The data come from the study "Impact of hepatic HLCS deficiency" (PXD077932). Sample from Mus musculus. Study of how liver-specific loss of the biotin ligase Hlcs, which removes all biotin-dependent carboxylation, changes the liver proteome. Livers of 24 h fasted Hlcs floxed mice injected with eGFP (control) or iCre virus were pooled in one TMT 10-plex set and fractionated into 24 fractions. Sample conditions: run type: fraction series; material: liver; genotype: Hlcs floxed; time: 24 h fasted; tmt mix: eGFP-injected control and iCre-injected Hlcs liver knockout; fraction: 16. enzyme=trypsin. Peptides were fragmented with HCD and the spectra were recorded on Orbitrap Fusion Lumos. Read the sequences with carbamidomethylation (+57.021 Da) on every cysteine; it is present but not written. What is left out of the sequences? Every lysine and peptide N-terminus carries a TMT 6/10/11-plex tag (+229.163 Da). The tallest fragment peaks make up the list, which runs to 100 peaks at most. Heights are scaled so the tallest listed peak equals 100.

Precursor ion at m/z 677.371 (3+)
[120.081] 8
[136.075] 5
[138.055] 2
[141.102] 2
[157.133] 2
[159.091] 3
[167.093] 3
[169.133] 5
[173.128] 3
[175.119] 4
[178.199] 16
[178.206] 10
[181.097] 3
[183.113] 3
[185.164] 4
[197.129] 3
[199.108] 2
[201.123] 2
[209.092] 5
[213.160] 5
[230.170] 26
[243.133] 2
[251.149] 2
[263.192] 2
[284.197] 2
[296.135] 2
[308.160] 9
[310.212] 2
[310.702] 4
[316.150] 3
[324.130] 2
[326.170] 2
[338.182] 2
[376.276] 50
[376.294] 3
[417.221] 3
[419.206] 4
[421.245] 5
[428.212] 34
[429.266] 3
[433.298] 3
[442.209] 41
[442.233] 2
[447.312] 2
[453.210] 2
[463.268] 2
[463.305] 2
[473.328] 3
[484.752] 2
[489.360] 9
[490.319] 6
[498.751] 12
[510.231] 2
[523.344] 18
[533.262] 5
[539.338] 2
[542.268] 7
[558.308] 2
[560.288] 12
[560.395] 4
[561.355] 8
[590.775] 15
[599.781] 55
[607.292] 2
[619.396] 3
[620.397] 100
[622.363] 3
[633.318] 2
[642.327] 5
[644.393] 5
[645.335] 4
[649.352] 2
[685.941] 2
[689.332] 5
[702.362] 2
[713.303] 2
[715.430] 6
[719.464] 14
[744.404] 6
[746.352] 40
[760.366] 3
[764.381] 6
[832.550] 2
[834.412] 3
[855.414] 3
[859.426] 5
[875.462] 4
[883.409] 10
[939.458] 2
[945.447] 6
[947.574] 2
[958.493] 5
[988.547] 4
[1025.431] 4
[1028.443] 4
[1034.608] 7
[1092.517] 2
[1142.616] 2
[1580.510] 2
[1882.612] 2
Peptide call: unassigned
Neutral mass: 2029.091 Da